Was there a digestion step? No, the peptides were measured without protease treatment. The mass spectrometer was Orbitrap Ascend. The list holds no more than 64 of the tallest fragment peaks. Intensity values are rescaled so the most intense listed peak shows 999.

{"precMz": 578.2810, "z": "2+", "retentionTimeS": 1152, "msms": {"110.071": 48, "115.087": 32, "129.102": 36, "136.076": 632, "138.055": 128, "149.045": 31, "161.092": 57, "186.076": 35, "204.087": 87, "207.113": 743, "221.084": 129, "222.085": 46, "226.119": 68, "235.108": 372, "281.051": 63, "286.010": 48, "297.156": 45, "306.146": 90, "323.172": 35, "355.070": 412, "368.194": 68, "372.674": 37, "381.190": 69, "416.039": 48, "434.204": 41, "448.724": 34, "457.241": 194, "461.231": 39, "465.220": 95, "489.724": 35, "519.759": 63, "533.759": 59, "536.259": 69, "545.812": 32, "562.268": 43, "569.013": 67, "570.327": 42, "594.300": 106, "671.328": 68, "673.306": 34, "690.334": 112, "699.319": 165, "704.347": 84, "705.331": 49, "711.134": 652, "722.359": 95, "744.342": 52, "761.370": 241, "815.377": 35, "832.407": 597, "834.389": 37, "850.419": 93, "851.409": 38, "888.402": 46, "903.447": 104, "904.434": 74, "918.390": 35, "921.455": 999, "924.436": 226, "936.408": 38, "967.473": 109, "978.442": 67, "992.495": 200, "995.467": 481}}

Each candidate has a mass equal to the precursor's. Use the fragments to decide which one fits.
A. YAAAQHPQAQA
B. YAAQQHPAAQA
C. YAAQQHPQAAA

C = YAAQQHPQAAA. The b and y ions that match come to 8 for A, 13 for B and 16 for C.

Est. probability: 99%
Annotation: immonium H (110.071), immonium Y (136.076), y2+ (161.092), a2+ (207.113), internal-PQ (226.119), b2+ (235.108), internal-PQA (297.156), b3+ (306.146), internal-PQAA (368.194), b4+ (434.204), y5+ (457.241), y9++ (461.231), internal-AQQH (465.220), b9-NH3++ (489.724), b10++ (533.759), b5+ (562.268), y6+ (594.300), a6+ (671.328), b6+ (699.319), y7-NH3+ (705.331), y7+ (722.359), y8+ (850.419), y9-NH3+ (904.434), y9+ (921.455), b8+ (924.436), a9+ (967.473), b9-NH3+ (978.442), y10+ (992.495), b9+ (995.467)